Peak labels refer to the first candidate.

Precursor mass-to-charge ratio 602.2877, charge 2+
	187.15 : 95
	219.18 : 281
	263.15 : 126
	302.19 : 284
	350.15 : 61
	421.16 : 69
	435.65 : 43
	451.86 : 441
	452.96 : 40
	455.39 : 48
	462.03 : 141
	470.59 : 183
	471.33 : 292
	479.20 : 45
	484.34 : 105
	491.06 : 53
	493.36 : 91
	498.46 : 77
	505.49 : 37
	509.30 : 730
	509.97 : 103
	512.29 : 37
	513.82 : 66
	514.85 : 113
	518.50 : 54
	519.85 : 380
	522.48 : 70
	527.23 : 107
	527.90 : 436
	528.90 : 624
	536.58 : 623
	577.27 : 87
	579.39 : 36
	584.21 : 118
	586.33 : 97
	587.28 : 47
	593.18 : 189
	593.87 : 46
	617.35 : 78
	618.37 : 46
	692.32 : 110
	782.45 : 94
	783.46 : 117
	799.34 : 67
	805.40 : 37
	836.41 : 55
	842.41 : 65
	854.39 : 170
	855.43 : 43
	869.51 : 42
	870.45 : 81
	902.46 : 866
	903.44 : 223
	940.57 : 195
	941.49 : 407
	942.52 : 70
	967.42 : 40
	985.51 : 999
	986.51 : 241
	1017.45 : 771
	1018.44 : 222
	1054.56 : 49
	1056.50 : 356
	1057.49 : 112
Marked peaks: b2 187.15 | y2 219.18 | b3 302.19 | y3 350.15 | y4 421.16 | y8 2+ 451.86 | a5 or b9-H2O 2+ 484.34 | b9 2+ 493.36 | y9 2+ 509.30 | b5 512.29 | b10 2+ 528.90 | y5 577.27 | parent-H2O 2+ 593.18 | y6 692.32 | b7 783.46 | y7 805.40 | b8-H2O 836.41 | b8 854.39 | b8 13C 855.43 | y8 902.46 | y8 13C 903.44 | b9-H2O 967.42 | b9 985.51 | b9 13C 986.51 | y9 1017.45 | y9 13C 1018.44 | b10 1056.50 | b10 13C 1057.49
Peptide call: SVDPLDRAMAE - 0.99
Modified residues: none | Elemental formula: C49H82N14O19S | Theoretical neutral mass: 1202.5601 Da | Precursor mass error: +0.6 ppm | Explained intensity: 62% | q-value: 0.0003 | Taxon: Homo sapiens

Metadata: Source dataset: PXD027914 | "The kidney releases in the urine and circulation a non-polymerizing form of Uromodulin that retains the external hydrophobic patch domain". The specimen is from Homo sapiens. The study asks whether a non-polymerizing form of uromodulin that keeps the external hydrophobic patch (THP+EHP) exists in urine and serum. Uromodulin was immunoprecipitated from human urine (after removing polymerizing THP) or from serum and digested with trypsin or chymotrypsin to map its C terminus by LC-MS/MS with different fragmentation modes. Conditions of this sample: method: Orbitrap Fusion Lumos, chymotrypsin digest, CID. The digesting enzyme was chymotrypsin. The method of fragmentation was CID. Low-resolution MS/MS; allow 0.5 m/z on fragment masses.